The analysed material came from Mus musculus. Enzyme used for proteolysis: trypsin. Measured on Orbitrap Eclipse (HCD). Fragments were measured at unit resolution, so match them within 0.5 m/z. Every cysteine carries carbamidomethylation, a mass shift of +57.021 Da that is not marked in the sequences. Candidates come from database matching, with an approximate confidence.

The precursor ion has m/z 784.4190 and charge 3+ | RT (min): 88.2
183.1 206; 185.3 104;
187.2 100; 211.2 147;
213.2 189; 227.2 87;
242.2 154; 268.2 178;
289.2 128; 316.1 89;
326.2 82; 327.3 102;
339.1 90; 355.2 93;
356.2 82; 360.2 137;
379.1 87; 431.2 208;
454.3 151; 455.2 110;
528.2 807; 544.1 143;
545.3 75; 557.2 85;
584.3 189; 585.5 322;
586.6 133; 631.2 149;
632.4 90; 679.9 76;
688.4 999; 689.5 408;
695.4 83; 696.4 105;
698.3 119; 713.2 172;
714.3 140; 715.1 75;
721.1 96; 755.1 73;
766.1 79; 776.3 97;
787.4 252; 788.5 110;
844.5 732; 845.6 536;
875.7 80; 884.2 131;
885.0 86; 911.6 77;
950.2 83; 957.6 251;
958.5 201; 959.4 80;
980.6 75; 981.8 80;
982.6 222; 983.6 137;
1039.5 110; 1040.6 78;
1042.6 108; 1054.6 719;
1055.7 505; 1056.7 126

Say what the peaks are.
185.3 a2; 213.2 b2; 289.2 y3; 326.2 b3; 360.2 y4; 431.2 y5; 454.3 b4; 528.2 y12^2+; 585.5 b5; 586.6 b5 isotope; 688.4 y8; 689.5 y8 isotope; 721.1 y16^2+; 787.4 y9; 788.5 y9 isotope; 844.5 y10; 884.2 y19^2+; 911.6 b8; 957.6 y11; 982.6 b9; 983.6 b9 isotope; 1054.6 y12; 1055.7 y12 isotope

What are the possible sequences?
VLLQMPTQAGEEPLGVGSIAAGGR 0.99

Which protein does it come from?
Histidine--tRNA ligase, cytoplasmic (Hars1, Q61035), residues 339 to 362.

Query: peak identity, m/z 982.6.
Identity of m/z 982.6: b9 - the first 9 residues (VLLQMPTQA), charge 1+.

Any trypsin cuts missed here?
Zero missed sites.

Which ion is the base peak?
The peak at m/z 688.4 comes from y8, that is, the last 8 residues (GSIAAGGR), charge 1+.